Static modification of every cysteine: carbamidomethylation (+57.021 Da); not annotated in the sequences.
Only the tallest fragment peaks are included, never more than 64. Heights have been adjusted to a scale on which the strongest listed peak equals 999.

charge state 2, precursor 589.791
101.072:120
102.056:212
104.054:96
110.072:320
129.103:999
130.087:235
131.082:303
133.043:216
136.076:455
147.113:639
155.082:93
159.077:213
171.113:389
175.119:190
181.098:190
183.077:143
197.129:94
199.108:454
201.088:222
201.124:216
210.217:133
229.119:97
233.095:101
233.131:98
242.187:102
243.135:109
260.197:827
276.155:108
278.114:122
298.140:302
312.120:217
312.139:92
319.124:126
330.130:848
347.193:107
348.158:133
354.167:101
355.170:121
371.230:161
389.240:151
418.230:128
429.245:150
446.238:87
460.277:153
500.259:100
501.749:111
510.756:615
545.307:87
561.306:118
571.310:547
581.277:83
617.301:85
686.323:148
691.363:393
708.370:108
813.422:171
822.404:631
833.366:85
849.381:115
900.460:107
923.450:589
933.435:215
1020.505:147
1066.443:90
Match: SAPTMTTAAAEK
P(correct): 99%
Could also be: none found
PTMs: none | Molecular formula: C48H83N13O19S | Monoisotopic mass: 1177.5649 Da | Matched intensity: 38% | Backbone bonds with an ion: 8 of 11 | Protein: mRNA (guanine-N(7))-methyltransferase (LOC116289651, A0A6P8HIP5) | Peptide ends: one end was not made by the enzyme | Stretches of unproven order: S1-A2, T6-A8
Ion assignments: 129.103: y1-H2O, 147.113: y1, 822.404: y8, 510.756: y10++, 923.450: y9, 691.363: y7, 131.082: a2, 130.087: y1-NH3, 159.077: b2, 102.056: immonium E, 1020.505: y10, 418.230: y4, 501.749: y10-H2O++, 276.155: y2, 347.193: y3, 104.054: immonium M, 581.277: p-NH3++

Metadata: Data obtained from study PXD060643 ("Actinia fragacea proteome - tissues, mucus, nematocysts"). The material is from Actinia fragacea. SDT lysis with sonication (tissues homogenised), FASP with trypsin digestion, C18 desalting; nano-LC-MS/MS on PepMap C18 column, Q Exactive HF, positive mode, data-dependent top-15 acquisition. The sample: extract: SDT buffer protein extract, trypsin digest. Proteolysis was carried out with trypsin. Tandem mass spectra were obtained on Q Exactive HF by means of HCD fragmentation.